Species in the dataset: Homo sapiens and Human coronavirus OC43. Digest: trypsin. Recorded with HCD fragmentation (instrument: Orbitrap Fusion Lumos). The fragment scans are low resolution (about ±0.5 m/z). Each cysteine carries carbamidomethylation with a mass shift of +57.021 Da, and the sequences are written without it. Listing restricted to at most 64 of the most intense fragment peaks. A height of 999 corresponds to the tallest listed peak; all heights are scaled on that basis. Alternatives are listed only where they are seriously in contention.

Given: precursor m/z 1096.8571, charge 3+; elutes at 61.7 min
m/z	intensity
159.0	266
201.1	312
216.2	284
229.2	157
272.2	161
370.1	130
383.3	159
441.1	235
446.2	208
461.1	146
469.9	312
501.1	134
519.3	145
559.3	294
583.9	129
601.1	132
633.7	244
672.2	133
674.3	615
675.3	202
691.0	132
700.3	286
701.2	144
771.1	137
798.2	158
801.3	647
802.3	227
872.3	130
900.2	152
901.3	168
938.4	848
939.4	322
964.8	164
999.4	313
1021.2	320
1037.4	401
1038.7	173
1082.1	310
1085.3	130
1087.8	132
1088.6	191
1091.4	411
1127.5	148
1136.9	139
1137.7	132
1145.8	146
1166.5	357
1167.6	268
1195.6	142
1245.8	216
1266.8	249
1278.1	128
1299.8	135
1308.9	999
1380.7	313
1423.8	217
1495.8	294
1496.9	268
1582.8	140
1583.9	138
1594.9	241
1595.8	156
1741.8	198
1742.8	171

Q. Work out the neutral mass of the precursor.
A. A neutral mass of 3287.549 Da follows from (m/z − 1.00728) × 3.

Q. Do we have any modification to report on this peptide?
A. No, none.

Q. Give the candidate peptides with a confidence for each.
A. DISKDDPEVQFSWFVDDVEVHTAQTQPR (prob. 99%)

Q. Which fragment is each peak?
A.
- y_2 +PR, 272.2
- y_4 +TQ, 501.1
- y_6 +AQ, 700.3
- y_7 +T, 801.3
- y_8 +H, 938.4
- y_8(2+), 469.9
- y_9 +V, 1037.4
- y_9(2+), 519.3
- y_10 +E, 1166.5
- y_10(2+), 583.9
- y_12 +DV, 1380.7
- y_12(2+), 691.0
- y_13 +D, 1495.8
- y_14 +V, 1594.9
- y_14(2+), 798.2
- y_15 +F, 1741.8
- y_16(2+) +W, 964.8
- y_19(2+) +QFS, 1145.8
- y_20(2+) +V, 1195.6
- y_26(3+), 1021.2
- b_2 +DI, 229.2
- b_5 +SKD, 559.3
- b_6 +D, 674.3
- b_7 +P, 771.1
- b_8 +E, 900.2
- b_9 +V, 999.4
- b_10 +Q, 1127.5
- y_3-NH3, 383.3
- a_2, 201.1
- imm. W, 159.0
- b_6 iso1, 675.3
- y_6 iso1, 701.2
- y_7 iso1, 802.3
- y_8 iso1, 939.4
- y_10 iso1, 1167.6
- y_13 iso1, 1496.9
- y_14 iso1, 1595.8
- y_15 iso1, 1742.8

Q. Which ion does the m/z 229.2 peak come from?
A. That peak, m/z 229.2, is b_2: the first 2 residues (DI), charge 1+.

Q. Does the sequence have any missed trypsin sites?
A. The enzyme failed to cut after K4, giving a count of 1.